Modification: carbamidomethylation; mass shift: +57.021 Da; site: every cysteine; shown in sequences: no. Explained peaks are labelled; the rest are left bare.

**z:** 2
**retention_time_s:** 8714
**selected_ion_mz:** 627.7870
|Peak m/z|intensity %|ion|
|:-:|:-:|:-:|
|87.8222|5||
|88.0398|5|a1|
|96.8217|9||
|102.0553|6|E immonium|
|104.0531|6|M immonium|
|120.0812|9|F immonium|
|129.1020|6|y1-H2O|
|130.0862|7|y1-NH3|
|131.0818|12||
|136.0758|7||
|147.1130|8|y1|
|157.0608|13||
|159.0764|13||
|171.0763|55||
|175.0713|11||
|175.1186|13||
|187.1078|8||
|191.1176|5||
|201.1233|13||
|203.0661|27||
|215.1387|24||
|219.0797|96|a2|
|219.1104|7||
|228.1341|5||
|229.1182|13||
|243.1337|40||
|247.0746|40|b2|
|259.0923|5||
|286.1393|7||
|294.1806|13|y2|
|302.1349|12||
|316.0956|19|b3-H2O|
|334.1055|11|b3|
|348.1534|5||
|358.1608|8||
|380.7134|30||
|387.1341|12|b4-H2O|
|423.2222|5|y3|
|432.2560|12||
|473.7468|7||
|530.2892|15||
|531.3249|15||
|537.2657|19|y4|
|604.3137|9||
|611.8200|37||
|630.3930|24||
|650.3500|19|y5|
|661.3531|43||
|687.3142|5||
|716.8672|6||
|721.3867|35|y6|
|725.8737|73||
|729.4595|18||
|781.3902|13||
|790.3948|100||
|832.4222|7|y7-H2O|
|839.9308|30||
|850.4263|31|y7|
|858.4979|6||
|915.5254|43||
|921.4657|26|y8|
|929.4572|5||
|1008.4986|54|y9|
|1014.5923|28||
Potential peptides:
1) DMSAQ[Deamidated]ALNEFK [99%]
Monoisotopic mass: 1253.5598 Da | Precursor mass error: -0.3 ppm | Backbone bonds with an ion: 9 of 10 | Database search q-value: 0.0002 | Stretches of unproven order: D1-M2

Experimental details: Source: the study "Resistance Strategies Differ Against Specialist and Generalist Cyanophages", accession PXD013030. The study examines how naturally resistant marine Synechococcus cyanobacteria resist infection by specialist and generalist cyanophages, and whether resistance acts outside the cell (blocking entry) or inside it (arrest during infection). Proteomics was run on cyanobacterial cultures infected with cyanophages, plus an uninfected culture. Conditions of this sample: organism: Synechococcus; treatment: uninfected. The peptides come from proteins digested with trypsin. Instrument used: Q Exactive. Fragmentation used: HCD.